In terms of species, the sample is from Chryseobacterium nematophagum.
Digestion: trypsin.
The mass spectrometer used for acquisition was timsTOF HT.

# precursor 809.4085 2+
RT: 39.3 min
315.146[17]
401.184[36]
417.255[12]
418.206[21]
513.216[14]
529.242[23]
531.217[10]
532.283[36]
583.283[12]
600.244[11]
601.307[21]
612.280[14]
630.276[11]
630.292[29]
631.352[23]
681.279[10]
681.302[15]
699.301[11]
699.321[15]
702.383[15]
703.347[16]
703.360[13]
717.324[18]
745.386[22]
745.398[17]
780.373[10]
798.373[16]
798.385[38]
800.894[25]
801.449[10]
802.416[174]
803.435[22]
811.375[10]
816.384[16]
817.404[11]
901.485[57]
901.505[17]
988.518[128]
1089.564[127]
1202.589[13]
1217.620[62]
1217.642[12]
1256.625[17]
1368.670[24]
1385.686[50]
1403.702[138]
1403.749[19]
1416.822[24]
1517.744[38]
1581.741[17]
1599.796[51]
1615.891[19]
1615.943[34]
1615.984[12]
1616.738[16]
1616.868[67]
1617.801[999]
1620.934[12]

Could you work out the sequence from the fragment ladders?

The neutral mass calculated from the precursor m/z 809.4085 and charge 2+ is 1616.802 Da.

y ladder, starting at 19.018 for water plus a proton, read from the C-terminus:
y? 417.255: +398.237 = a gap that this step does not resolve
y? 532.283: +115.028 = D
y? 631.352: +99.069 = V
y? 745.398: +114.046 = N
y? 802.416: +57.018 = G
y? 901.485: +99.069 = V
y? 988.518: +87.033 = S
y? 1089.564: +101.046 = T
y? 1217.620: +128.056 = Q
y? 1403.702: +186.082 = W
Interval from the last y ion to the full peptide (MH+): 214.11 = perhaps D + V (order unknown)

b series | from N-terminus | start H+ (1.007):
b? 401.184: +400.177 = a gap that this step does not resolve
b? 529.242: +128.058 = Q
b? 630.292: +101.050 = T
b? 717.324: +87.032 = S
b? 816.384: +99.060 = V

That gives <214.11>WQTSVGNVD<398.237>; these steps do not settle the rest.

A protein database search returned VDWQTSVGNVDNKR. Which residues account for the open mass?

214.11 Da is VD, whose residues add up to 214.095.
398.237 Da is NKR, whose residues add up to 398.239.
Whole peptide: calculated 1616.791 Da, measured 1616.802.

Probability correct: 99%
Assigned peaks: 1617.801 [parent] | 802.416 [y7] | 1403.702 [y12] | 988.518 [y9] | 1089.564 [y10] | 1217.620 [y11] | 901.485 [y8] | 1385.686 [y12-H2O] | 532.283 [y4] | 401.184 [b3] | 630.292 [b5] | 800.894 [parent-NH3++] | 529.242 [b4] | 631.352 [y5] | 717.324 [b6] | 745.398 [y6] | 816.384 [b7] | 798.373 [b7-H2O] | 612.280 [b5-H2O] | 417.255 [y3] | 699.301 [b6-H2O] | 531.217 [DWQT internal]